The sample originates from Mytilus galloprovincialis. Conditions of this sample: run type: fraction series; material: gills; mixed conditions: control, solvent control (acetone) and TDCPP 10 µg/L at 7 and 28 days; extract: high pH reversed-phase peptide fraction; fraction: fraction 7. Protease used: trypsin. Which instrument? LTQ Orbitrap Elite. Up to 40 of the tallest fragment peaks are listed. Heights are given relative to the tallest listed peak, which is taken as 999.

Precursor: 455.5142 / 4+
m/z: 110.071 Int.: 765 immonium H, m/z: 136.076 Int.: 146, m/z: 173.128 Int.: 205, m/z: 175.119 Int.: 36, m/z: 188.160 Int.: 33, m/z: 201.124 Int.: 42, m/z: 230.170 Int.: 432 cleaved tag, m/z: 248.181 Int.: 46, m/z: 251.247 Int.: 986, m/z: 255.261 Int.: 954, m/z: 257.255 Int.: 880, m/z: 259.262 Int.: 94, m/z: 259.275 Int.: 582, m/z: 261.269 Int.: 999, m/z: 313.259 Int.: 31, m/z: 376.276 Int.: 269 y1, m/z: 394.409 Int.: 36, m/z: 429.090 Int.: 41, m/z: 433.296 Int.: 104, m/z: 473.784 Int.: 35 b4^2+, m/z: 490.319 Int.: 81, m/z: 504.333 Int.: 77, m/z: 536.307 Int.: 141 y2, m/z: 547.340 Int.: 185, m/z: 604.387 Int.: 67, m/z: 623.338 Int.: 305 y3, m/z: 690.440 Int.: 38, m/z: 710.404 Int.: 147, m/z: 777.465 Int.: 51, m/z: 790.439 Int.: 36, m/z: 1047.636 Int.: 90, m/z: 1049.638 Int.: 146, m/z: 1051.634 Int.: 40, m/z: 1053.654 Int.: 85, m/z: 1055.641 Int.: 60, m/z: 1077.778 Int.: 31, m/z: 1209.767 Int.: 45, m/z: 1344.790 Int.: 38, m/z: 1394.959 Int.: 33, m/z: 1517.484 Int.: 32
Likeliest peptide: [TMT6plex]-K[TMT6plex]TEELHSC[Carbamidomethyl]K[TMT6plex], very high
Precursor error: -0.1 ppm
Matched intensity: 23%
Backbone bonds with an ion: 4 of 8
Protein match: Coiled-coil domain-containing protein 39 (MGAL_10B087466, A0A8B6DXB5)
Taxon: Mytilus galloprovincialis
Observed mass: 1818.028 Da
Stretches of unproven order: K1-E4, L5-H6